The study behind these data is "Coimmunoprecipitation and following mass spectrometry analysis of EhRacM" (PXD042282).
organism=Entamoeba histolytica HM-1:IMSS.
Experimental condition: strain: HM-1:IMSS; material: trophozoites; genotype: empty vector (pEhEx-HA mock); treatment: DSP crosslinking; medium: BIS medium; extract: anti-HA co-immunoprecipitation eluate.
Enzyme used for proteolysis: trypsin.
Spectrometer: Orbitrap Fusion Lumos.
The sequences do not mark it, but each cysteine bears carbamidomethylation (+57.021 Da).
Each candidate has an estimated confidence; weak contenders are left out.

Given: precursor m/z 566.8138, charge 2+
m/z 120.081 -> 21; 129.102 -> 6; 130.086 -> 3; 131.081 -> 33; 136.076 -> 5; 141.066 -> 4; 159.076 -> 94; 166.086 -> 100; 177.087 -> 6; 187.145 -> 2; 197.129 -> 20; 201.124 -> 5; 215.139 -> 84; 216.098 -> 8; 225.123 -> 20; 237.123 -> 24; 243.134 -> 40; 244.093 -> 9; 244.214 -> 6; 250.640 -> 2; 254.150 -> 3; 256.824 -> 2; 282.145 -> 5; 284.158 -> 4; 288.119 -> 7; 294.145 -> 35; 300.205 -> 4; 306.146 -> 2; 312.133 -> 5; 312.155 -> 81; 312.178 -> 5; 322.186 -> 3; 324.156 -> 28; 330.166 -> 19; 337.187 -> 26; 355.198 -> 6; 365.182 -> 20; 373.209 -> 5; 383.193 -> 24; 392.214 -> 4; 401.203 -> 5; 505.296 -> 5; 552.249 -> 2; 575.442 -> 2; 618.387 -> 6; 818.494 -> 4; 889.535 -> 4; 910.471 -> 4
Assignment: NEASIILGTSK, 90%
Modifications: none; Molecular formula: C48H85N13O18; Theoretical neutral mass: 1131.6136 Da; Matched intensity: 6%; Source protein: Serine-threonine-isoleucine rich protein (EHI_098510, C4LXD1); Protein's organism: Entamoeba histolytica
Labelled peaks: 392.214 -> y4, 505.296 -> y5 +L, 618.387 -> y6 +I, 818.494 -> y8 +SI, 889.535 -> y9 +A, 244.093 -> b2 +NE, 129.102 -> y1-H2O, 130.086 -> y1-NH3, 216.098 -> a2